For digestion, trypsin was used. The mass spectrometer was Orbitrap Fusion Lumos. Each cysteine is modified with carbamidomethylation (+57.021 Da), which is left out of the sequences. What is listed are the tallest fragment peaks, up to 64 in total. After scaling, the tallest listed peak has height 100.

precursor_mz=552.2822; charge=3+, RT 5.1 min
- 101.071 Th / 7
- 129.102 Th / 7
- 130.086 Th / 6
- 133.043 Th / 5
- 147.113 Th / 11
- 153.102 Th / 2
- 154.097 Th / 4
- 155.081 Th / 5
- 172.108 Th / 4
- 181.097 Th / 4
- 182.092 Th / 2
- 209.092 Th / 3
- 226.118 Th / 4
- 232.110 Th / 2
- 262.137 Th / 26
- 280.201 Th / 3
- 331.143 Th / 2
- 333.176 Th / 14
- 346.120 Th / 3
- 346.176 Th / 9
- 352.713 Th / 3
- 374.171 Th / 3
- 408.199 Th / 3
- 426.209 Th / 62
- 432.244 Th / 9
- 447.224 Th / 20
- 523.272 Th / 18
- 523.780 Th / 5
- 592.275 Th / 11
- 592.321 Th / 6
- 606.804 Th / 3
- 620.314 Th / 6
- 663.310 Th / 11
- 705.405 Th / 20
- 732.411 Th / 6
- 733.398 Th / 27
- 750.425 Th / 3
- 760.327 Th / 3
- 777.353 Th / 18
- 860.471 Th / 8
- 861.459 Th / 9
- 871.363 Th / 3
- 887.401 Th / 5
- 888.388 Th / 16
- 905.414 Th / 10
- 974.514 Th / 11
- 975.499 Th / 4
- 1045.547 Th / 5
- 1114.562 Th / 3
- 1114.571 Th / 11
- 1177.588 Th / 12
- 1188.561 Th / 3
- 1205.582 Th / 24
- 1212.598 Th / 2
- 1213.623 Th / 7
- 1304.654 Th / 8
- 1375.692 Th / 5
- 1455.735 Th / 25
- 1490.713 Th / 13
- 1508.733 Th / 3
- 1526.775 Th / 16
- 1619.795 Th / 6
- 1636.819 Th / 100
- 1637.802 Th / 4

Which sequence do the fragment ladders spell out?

With m/z 552.2822 and charge 3+, the precursor has a neutral mass of 1653.825 Da.

From the C-terminus, the y series, with water plus one proton (19.018) as its origin:
y1 147.113: +128.095 = K
y2 262.137: +115.024 = D
y3 333.176: +71.039 = A
y4 432.244: +99.068 = V
y5 592.275: +160.031 = C(+57.02)
y6 663.310: +71.035 = A
y7 777.353: +114.043 = N
y8 905.414: +128.061 = Q
y? 1212.598: +307.184 = residues not identified by this step
y? 1455.735: +243.137 = tentatively D + K, or R + S, order unknown
y? 1526.775: +71.040 = A
The whole peptide (MH+) lies 128.06 above the last y ion, matching Q

b ions read from the N-terminal end; the starting point is a proton (1.007):
b? 750.425: +749.418 = residues not identified by this step
b? 1508.733: +758.308 = residues not identified by this step
MH+ minus water minus the last b ion: 128.09 = K

Sequence with mass gaps: QA(243.137 Da)(307.184 Da)QNACVADK.

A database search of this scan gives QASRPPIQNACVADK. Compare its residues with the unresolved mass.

The gap of 243.137 is SR, calculated 243.133.
The gap of 307.184 is PPI, calculated 307.190.
Whole peptide: calculated 1653.826 Da, measured 1653.825.

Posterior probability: 99%
Interpreted peaks:
  147.113 y1
  262.137 y2
  333.176 y3
  432.244 y4
  592.275 y5
  663.310 y6
  777.353 y7
  905.414 y8
  1212.598 y11
  606.804 y11^2
  1455.735 y13
  1526.775 y14
  750.425 b7
  1508.733 b14
  129.102 y1-18
  130.086 y1-17
  760.327 y7-17
  887.401 y8-18
  888.388 y8-17
  182.092 b2-18
  426.209 b4-17
  620.314 b6-17
  732.411 b7-18
  733.398 b7-17
  860.471 b8-18
  861.459 b8-17
  974.514 b9-18
  975.499 b9-17
  1045.547 b10-18
  1205.582 b11-18
  1304.654 b12-18
  1375.692 b13-18
  1490.713 b14-18
  101.071 a1
  172.108 a2
  331.143 int. ACV
  346.120 int. NAC
  133.043 C(cam) immonium